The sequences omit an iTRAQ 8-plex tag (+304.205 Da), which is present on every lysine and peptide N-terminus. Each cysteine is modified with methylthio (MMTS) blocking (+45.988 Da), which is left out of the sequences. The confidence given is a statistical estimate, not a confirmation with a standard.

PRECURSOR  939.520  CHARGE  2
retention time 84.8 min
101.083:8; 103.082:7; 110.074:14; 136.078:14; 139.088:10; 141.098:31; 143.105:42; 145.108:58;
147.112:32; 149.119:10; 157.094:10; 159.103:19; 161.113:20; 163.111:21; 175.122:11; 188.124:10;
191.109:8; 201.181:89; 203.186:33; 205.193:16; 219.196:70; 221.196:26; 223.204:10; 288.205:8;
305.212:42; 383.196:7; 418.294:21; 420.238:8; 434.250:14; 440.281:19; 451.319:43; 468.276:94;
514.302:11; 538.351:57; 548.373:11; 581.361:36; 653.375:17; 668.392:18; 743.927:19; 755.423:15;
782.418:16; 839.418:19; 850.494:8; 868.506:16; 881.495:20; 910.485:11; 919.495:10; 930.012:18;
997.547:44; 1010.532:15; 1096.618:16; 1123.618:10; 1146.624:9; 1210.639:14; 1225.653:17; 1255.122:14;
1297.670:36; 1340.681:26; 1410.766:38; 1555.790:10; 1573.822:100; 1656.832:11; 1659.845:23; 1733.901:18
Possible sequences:
- YLSSLEVEDSK, 99%
Mods: only the fixed ones
Monoisotopic mass: 1877.0243 Da
Share of listed intensity explained: 41%
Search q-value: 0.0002
Stretches of unproven order: none
Matched peaks:
101.083:8 = unknown; 103.082:7 = unknown; 110.074:14 = unknown; 136.078:14 = imm Y; 139.088:10 = unknown; 141.098:31 = unknown; 143.105:42 = unknown; 145.108:58 = unknown;
147.112:32 = unknown; 149.119:10 = unknown; 157.094:10 = unknown; 159.103:19 = unknown; 161.113:20 = unknown; 163.111:21 = unknown; 175.122:11 = unknown; 188.124:10 = unknown;
191.109:8 = unknown; 201.181:89 = unknown; 203.186:33 = unknown; 205.193:16 = unknown; 219.196:70 = unknown; 221.196:26 = unknown; 223.204:10 = unknown; 288.205:8 = unknown;
305.212:42 = cleaved tag; 383.196:7 = unknown; 418.294:21 = unknown; 420.238:8 = unknown; 434.250:14 = unknown; 440.281:19 = a1; 451.319:43 = y1; 468.276:94 = b1;
514.302:11 = unknown; 538.351:57 = y2; 548.373:11 = unknown; 581.361:36 = b2; 653.375:17 = y3; 668.392:18 = b3; 743.927:19 = unknown; 755.423:15 = b4;
782.418:16 = y4; 839.418:19 = unknown; 850.494:8 = b5-H2O; 868.506:16 = b5; 881.495:20 = y5; 910.485:11 = unknown; 919.495:10 = unknown; 930.012:18 = unknown;
997.547:44 = b6; 1010.532:15 = y6; 1096.618:16 = b7; 1123.618:10 = y7; 1146.624:9 = unknown; 1210.639:14 = y8; 1225.653:17 = b8; 1255.122:14 = unknown;
1297.670:36 = y9; 1340.681:26 = b9; 1410.766:38 = y10; 1555.790:10 = unknown; 1573.822:100 = unknown; 1656.832:11 = unknown; 1659.845:23 = unknown; 1733.901:18 = unknown

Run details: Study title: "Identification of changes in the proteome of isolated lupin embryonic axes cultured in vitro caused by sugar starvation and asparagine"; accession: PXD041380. The study covers Lupinus albus and Lupinus mutabilis. The sample: material: embryonic axes; time: 96 h in vitro culture; medium: Heller medium. The peptides come from proteins digested with trypsin. Measured on Q Exactive.